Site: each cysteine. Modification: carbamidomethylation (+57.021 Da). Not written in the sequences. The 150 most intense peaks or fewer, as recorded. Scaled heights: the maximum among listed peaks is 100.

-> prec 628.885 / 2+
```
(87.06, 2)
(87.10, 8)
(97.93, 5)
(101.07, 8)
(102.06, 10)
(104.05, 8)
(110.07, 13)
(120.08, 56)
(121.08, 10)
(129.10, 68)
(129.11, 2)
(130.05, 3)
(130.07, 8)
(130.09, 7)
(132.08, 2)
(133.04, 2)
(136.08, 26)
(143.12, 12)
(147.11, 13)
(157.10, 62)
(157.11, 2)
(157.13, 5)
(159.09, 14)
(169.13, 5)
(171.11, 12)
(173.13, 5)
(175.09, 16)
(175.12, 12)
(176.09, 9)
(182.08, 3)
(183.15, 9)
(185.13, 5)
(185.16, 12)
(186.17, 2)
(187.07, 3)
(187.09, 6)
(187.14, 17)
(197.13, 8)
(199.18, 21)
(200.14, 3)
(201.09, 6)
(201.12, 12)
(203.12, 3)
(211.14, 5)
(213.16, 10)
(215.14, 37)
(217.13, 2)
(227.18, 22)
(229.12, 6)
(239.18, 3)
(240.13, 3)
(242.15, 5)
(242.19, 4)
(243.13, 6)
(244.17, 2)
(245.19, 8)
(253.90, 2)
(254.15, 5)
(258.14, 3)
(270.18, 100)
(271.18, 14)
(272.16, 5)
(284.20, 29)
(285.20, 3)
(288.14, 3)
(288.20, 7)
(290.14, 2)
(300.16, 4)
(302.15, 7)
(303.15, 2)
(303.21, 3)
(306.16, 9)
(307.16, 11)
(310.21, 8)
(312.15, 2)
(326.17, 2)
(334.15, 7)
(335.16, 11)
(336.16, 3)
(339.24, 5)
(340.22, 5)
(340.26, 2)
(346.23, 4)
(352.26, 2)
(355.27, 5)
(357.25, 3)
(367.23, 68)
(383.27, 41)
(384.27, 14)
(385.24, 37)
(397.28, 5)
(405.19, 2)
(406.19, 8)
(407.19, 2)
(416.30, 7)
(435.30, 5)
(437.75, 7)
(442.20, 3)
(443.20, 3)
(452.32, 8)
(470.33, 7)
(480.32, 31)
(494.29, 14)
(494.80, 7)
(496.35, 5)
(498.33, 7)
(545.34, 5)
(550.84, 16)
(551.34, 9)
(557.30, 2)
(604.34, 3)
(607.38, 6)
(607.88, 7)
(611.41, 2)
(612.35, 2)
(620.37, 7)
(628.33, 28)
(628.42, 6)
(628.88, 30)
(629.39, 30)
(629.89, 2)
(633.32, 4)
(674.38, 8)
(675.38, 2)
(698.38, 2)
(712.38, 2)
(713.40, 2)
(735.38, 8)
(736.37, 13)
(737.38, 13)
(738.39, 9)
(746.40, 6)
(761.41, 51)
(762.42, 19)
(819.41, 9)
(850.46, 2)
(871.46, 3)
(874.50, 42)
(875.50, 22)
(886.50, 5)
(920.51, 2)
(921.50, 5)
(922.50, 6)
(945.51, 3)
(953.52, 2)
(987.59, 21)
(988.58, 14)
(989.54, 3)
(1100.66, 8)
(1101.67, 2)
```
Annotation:
- E immonium, 102.06
- a1, 129.10
- R immonium, 129.11
- y1-NH3, 130.09
- y1, 147.11
- b1, 157.10
- a2, 242.19
- b2, 270.18
- b2 13C, 271.18
- y2, 303.21
- int. LLL, 340.26
- a3, 355.27
- b3, 383.27
- b3 13C, 384.27
- y3, 416.30
- y7++, 437.75
- y8++, 494.29
- y8++ 13C, 494.80
- b4, 496.35
- y4, 545.34
- y9++, 550.84
- y9++ 13C, 551.34
- prec-NH3++, 620.37
- prec++, 628.88
- prec++ 13C, 629.39
- y5, 674.38
- y5 13C, 675.38
- y6, 761.41
- y6 13C, 762.42
- y7, 874.50
- y7 13C, 875.50
- y8, 987.59
- y8 13C, 988.58
- y9, 1100.66
- y9 13C, 1101.67
Shortlist: {"(+43.01)-ILLLSEELRK": "fairly high, 85%"}
Elemental formula: C56H101N15O17 | Theoretical neutral mass: 1255.7500 Da | Matched intensity: 41% | Bonds covered: 9 of 9 | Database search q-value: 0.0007 | Measured neutral mass: 1255.755 Da | Order not shown by the fragments: none

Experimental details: The sample is from Nematostella vectensis. Proteolytic enzyme: trypsin. Instrument: Q Exactive, HCD.